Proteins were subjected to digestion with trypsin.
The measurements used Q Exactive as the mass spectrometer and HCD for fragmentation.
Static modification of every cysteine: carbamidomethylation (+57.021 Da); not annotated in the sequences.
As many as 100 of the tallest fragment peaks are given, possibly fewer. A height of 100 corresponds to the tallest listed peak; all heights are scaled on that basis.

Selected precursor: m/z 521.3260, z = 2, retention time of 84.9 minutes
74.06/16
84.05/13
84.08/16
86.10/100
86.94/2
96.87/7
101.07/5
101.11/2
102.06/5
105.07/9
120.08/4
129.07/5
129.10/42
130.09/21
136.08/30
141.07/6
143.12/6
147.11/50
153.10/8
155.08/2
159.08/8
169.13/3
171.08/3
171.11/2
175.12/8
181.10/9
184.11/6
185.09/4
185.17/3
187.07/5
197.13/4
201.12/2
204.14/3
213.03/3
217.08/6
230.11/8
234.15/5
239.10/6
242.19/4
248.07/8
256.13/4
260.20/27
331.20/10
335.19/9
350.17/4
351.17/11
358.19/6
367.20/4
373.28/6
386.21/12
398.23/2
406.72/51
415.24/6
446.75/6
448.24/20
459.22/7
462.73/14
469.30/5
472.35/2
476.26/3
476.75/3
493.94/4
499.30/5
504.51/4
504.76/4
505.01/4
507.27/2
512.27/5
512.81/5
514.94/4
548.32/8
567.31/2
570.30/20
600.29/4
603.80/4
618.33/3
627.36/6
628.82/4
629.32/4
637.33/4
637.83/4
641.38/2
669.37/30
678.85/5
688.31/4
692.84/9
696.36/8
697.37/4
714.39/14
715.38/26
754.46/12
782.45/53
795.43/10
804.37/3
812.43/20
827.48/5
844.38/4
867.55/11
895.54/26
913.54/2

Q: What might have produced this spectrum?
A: RLGNEVLLK, 95%

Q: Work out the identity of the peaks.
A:
- 147.11: y1
- 260.20: y2
- 373.28: y3
- 472.35: y4
- 570.30: b5
- 669.37: b6
- 335.19: b6++
- 782.45: b7
- 895.54: b8
- 129.10: y1-H2O
- 130.09: y1-NH3
- 242.19: y2-H2O
- 641.38: a6
- 754.46: a7
- 512.81: precursor-NH3++
- 84.05: imm. E-H2O
- 84.08: imm. K-NH3
- 86.10: imm. L/I
- 101.11: imm. K
- 102.06: imm. E
Probable co-eluting peptide: TDLSQIPNR, 2+, precursor 522.28. Ions: y1 175.12, b2 217.08, y3 386.21, y4 499.30, y5 627.36, y6 714.39, y7 827.48